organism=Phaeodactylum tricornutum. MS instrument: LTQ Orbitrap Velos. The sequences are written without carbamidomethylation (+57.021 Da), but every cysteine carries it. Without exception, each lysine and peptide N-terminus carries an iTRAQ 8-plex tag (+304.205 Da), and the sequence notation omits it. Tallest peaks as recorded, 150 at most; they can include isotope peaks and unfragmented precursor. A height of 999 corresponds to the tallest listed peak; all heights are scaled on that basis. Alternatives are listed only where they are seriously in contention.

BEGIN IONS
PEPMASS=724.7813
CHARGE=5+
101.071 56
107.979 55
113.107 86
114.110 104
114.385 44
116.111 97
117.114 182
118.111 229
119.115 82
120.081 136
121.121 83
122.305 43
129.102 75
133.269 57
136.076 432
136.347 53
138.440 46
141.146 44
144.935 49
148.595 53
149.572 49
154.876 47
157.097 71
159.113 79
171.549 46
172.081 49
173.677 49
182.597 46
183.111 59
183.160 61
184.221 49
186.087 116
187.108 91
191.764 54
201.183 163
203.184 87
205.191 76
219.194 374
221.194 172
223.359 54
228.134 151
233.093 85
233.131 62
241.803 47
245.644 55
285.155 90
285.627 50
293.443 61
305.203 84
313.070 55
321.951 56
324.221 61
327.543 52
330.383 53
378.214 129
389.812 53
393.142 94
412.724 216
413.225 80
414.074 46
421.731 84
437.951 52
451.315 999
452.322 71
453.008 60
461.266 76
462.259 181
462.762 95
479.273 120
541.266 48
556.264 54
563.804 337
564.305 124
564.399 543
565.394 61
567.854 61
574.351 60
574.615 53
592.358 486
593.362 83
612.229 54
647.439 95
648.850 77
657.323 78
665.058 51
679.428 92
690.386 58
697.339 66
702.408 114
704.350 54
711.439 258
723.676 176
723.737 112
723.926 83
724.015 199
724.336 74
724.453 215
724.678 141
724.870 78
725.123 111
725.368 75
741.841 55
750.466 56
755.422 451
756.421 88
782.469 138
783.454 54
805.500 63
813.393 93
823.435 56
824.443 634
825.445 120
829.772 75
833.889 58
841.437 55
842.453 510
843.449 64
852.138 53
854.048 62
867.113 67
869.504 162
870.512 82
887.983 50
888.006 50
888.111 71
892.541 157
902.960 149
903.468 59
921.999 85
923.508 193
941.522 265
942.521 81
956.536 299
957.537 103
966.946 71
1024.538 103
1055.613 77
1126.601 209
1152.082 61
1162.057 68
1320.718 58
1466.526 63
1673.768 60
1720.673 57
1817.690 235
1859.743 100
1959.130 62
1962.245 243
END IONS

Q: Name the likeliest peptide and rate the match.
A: SSLYSVQGVAFESKDDDGAVSSAM(+15.99)IK (fairly confident, 95%)

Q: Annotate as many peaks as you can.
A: 451.315 -> y1+ | 824.443 -> b5-H2O+ | 564.399 -> y2+ | 842.453 -> b5+ | 592.358 -> b3+ | 755.422 -> b4+ | 136.076 -> imm. Y | 956.536 -> y6+ | 941.522 -> b6+ | 711.439 -> y3+ | 118.111 -> tag reporter | 1126.601 -> b8+ | 923.508 -> b6-H2O+ | 117.114 -> tag reporter | 869.504 -> y5+ | 892.541 -> y6-CH4SO+ | 228.134 -> internal-VQ | 782.469 -> y4+ | 825.445 -> b5-H2O+ isotope | 479.273 -> b2+ | 186.087 -> internal-QG | 114.110 -> tag reporter | 1024.538 -> y14++ | 957.537 -> y6+ isotope | 116.111 -> tag reporter | 647.439 -> y3-CH4SO+ | 393.142 -> internal-SSAM(+15.99) | 187.108 -> internal-SV | 285.155 -> internal-VQG | 756.421 -> b4+ isotope | 113.107 -> tag reporter | 593.362 -> b3+ isotope | 121.121 -> tag reporter | 870.512 -> y5+ isotope | 119.115 -> tag reporter | 942.521 -> b6+ isotope | 159.113 -> internal-SV-CO | 1055.613 -> y7+ | 461.266 -> b2-H2O+ | 129.102 -> internal-GV-CO | 452.322 -> y1+ isotope | 157.097 -> internal-GV | 843.449 -> b5+ isotope | 805.500 -> y5-CH4SO+ | 565.394 -> y2+ isotope | 574.351 -> b3-H2O+ | 101.071 -> imm. Q

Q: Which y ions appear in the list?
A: y1, y2, y3, y4, y5, y6, y7 and y14.